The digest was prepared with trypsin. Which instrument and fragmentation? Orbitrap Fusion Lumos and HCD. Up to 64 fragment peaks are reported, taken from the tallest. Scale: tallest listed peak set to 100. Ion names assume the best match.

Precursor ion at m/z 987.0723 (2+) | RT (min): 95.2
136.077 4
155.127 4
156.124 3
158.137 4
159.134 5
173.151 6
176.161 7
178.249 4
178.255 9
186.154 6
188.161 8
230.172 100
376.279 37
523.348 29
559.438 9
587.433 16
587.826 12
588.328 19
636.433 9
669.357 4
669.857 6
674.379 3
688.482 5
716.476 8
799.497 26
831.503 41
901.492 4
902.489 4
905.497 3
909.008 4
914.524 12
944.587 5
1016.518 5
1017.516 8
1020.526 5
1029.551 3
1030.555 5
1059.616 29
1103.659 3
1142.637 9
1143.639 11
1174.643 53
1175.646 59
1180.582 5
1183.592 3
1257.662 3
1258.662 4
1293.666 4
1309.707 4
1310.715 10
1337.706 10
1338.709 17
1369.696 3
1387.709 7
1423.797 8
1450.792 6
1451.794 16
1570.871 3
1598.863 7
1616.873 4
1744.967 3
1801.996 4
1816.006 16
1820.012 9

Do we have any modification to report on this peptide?
Yes, modified as follows: a TMT 6/10/11-plex tag on the N-terminus, a TMT 6/10/11-plex tag on K1 and a TMT 6/10/11-plex tag on K10.

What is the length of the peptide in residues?
The peptide has 10 residues.

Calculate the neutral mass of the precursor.
1972.130 Da, calculated as (m/z − 1.00728) × 2.

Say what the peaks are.
y1 at 376.279; y2 at 523.348; y3 at 636.433; y4 at 799.497; y5 at 914.524; y6 at 1029.551; y7 at 1142.637; y8 at 1257.662; b1 at 587.433; b2 at 716.476; b3 at 831.503; b4 at 944.587; b5 at 1059.616; b6 at 1174.643; b6^2 at 587.826; b7 at 1337.706; b7^2 at 669.357; b8 at 1450.792; a1 at 559.438; a2 at 688.482; a7 at 1309.707; Imm-Y at 136.077; whole tag at 230.172; b7^2 M+1 at 669.857; y7 M+1 at 1143.639; b6 M+1 at 1175.646; y8 M+1 at 1258.662; b7 M+1 at 1338.709

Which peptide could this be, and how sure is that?
[TMT6plex]-K[TMT6plex]EDLDDYLFK[TMT6plex] (99%)

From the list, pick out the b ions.
b1, b2, b3, b4, b5, b6, b7 and b8.